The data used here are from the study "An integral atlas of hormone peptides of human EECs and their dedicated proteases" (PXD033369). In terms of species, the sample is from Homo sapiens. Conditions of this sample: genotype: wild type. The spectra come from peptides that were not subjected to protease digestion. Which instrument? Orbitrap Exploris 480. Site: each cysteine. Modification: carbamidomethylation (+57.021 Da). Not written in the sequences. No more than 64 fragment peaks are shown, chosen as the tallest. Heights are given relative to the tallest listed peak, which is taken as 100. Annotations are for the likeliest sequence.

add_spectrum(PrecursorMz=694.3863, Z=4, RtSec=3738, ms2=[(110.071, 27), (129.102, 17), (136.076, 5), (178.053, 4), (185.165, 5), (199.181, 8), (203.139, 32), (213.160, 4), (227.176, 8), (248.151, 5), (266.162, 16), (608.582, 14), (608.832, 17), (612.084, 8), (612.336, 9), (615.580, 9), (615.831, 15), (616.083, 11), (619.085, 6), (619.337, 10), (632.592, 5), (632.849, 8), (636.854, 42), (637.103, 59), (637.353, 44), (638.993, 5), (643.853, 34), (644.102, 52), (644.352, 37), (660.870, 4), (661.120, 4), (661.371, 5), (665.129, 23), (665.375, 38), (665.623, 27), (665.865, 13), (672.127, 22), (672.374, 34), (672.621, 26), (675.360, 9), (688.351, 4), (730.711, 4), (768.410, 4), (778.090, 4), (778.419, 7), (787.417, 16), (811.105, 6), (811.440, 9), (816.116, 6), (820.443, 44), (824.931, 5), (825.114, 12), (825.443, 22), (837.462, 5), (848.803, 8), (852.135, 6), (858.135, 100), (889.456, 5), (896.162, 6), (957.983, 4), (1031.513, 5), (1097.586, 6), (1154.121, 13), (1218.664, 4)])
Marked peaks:
203.139: y2 +IA
266.162: b2 +HK
675.360: b11 2+
824.931: b14 2+ +LGE
889.456: b15 2+ +E
957.983: b16 2+ +H
638.993: b16 3+
1031.513: b17 2+ +F
730.711: b18 3+ +K
787.417: b20 3+ +GL
820.443: b21 3+ +V
858.135: b22 3+ +L
248.151: b2-H2O
608.832: b10-H2O 2+
110.071: Imm-H
Likeliest peptide: HKSEIAHRFKDLGEEHFKGLVLIA [strong]
Modifications: none
Molecular formula: C127H200N36O34
Error: +4.8 ppm
Matched intensity: 29%
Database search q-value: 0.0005
Source protein: Albumin (ALB, P02769)
Protein positions: 27-50
Protein's organism: Bos taurus